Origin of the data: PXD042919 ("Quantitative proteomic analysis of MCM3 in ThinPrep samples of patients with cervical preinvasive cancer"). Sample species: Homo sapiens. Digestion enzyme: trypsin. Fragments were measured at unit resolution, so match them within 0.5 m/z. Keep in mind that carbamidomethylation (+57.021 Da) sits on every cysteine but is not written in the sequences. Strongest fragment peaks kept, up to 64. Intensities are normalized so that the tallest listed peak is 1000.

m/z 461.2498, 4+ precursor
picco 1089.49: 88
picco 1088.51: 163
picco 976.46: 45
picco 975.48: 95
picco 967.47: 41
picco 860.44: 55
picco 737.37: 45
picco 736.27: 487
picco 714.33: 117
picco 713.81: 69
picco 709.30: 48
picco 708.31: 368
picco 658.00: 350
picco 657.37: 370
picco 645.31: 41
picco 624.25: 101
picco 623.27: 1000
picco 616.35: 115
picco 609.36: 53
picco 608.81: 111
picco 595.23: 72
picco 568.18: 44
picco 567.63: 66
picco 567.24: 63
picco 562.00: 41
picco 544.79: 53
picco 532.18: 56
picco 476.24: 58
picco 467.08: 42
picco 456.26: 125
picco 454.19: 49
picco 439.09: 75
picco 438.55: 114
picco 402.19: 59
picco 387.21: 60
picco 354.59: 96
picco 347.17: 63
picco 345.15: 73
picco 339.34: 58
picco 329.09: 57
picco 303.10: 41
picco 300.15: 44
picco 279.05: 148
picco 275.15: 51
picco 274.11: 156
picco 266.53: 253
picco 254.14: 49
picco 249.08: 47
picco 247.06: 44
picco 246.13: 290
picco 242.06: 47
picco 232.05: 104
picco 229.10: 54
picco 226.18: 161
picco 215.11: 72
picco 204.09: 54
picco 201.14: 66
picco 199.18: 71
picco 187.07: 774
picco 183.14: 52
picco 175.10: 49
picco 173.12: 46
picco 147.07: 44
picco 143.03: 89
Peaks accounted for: b2 (143.03) | y1 (147.07) | y2-NH3 (187.07) | y2 (204.09) | y4²⁺ (232.05) | b3 (303.10) | y3-H2O (329.09) | y3 (347.17) | y11³⁺ (438.55) | y9²⁺ (544.79) | y10²⁺ (608.81) | y11²⁺ (657.37) | y12²⁺ (713.81) | b7-H2O (736.27) | y7 (860.44) | y8 (975.48) | y8+i (976.46) | y9 (1088.51) | y9+i (1089.49)
Plausible peptides: {"AACLLPKLDELRDE[Methyl]GK": 0.65, "AACLLPKLDELR[Methyl]DEGK": 0.10, "AACLLPKLDE[Methyl]LRDEGK": 0.10}
Same sequence; the site is what is uncertain.
Source protein: Albumin (ALB, P02768)
Taxon: Homo sapiens
Precursor neutral mass: 1840.970 Da